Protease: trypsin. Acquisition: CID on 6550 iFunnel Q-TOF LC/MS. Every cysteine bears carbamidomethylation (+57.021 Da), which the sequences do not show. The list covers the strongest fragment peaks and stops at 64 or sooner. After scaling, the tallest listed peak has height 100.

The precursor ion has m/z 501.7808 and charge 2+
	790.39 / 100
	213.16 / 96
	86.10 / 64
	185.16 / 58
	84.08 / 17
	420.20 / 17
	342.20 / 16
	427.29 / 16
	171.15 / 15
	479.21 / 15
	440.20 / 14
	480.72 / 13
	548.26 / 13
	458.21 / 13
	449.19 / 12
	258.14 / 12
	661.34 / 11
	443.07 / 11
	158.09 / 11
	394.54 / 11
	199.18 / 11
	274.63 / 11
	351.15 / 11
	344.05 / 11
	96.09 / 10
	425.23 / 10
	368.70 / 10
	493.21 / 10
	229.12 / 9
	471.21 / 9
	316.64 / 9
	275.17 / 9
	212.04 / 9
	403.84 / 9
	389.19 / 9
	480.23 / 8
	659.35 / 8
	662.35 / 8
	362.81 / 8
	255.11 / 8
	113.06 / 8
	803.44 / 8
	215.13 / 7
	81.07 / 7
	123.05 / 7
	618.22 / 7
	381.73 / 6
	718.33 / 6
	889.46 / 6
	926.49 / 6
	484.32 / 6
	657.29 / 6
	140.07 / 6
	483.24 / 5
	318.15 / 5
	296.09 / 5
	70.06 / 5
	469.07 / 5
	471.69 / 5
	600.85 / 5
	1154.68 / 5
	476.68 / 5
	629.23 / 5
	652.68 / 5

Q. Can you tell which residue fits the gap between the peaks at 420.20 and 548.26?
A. The gap is 128.06, which matches glutamine (Q), residue mass 128.06.

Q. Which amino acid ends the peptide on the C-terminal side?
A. That is arginine (R).

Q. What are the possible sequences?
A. IVEIQMNR [high, 90%]

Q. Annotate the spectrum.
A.
| m/z | ion |
|---|---|
| 86.10 | imm(L/I) |
| 158.09 | y1-NH3 |
| 185.16 | a2 |
| 213.16 | b2 |
| 229.12 | internal VE |
| 342.20 | b3 |
| 420.20 | y3 |
| 548.26 | y4 |
| 661.34 | y5 |
| 790.39 | y6 |
| 889.46 | y7 |

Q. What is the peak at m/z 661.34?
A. You are looking at y5 at m/z 661.34, which corresponds to the last 5 residues (IQMNR), charge 1+.

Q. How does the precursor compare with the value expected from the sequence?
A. We calculate m/z 501.7737, so the error is +14.2 ppm.

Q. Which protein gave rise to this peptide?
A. Chaperone protein (L484_013650, W9QX74, Morus notabilis), residues 880 to 887.

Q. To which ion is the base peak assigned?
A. Assignment for m/z 790.39: y6, i.e. the last 6 residues (EIQMNR), charge 1+.